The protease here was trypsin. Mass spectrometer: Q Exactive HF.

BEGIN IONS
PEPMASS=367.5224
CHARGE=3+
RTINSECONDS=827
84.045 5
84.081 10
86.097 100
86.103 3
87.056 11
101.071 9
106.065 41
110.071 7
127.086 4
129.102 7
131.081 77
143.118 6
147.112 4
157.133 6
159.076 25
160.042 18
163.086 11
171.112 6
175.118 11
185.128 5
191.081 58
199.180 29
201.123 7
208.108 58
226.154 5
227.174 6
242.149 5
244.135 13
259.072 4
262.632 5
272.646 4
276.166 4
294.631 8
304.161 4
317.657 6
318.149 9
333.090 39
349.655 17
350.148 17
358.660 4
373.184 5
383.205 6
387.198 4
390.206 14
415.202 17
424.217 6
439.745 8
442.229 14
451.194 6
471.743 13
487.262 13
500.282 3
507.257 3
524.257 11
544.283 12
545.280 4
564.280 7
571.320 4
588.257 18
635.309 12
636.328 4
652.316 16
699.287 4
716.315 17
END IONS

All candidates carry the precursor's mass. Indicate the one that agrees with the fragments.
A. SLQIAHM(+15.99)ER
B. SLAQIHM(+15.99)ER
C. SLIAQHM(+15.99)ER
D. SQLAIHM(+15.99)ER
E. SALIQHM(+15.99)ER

E; SALIQHM(+15.99)ER. The counts of b and y ions that match are 7 for A, 8 for B, 9 for C, 6 for D and 11 for E.

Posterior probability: 99%
Fragment ions:
84.045 → immonium E-H2O
86.097 → immonium L/I
101.071 → immonium Q
110.071 → immonium H
131.081 → a2
159.076 → b2
175.118 → y1
262.632 → y4-CH4SO 2+
294.631 → y4 2+
304.161 → y2
349.655 → y5-H2O 2+
350.148 → y5-NH3 2+
358.660 → y5 2+
383.205 → y6-CH4SO 2+
387.198 → y3-CH4SO
415.202 → y6 2+
439.745 → y7-CH4SO 2+
451.194 → y3
471.743 → y7 2+
507.257 → y8 2+
524.257 → y4-CH4SO
588.257 → y4
652.316 → y5-CH4SO
699.287 → y5-NH3
716.315 → y5
Likely interfering peptide: KPDTLGPNTR, 3+, precursor 366.87. Ions: b2 226.154, y2 276.166, y3 390.206, b4 442.229, y4 487.262, y5 544.283